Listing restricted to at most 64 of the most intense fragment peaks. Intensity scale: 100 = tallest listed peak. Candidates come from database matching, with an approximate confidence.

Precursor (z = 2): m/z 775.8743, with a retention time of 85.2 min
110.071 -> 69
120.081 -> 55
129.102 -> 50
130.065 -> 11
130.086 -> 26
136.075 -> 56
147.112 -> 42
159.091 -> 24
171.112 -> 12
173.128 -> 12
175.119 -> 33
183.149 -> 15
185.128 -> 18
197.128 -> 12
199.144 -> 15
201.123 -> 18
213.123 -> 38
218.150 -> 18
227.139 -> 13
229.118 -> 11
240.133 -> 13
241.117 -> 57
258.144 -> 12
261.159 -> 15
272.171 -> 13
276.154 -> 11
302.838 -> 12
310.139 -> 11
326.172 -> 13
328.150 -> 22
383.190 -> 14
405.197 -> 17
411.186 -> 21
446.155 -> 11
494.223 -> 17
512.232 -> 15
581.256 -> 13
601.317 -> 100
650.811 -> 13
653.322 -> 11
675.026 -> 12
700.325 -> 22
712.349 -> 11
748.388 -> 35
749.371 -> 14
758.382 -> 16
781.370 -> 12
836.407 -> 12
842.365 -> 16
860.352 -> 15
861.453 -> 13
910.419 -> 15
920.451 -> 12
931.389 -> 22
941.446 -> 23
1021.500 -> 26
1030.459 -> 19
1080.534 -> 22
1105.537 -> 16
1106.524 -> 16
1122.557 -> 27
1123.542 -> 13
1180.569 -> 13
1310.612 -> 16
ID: (+26)-VDSTTC(cam)LFPVEEK, strong
Modified residues: an acetaldehyde adduct on the N-terminus and carbamidomethylation on C6
Precursor mass error: +0.4 ppm
Matched intensity: 42%
Bond coverage: 9 of 12
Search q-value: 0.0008
Source protein: Glutamine--fructose-6-phosphate aminotransferase [isomerizing] 1 (Gfpt1, P47856)
Taxon: Mus musculus
Marked peaks:
120.081,imm F
129.102,y1-H2O
130.086,y1-NH3
147.112,y1
213.123,a2
241.117,b2
258.144,y2-H2O
276.154,y2
310.139,b3-H2O
326.172,int. PVE
328.150,b3
405.197,y3
411.186,b4-H2O
512.232,b5-H2O
601.317,y5
748.388,y6
1021.500,y8
1122.557,y9

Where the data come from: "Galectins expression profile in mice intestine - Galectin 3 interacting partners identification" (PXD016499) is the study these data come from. organism=Mus musculus. The study asks whether glycolipid- and galectin-driven (GL-Lect) endocytosis operates in mouse intestinal enterocytes. Galectins in jejunum enterocyte lysates were enriched with lactose beads and identified by MS. His-tagged galectin-3 bound to jejunum (versus PBS alone) was pulled down with Ni-NTA to identify its binding partners. The sample: strain: C57BL/6; material: jejunum enterocytes. Proteolysis: trypsin. Precursors were fragmented using HCD.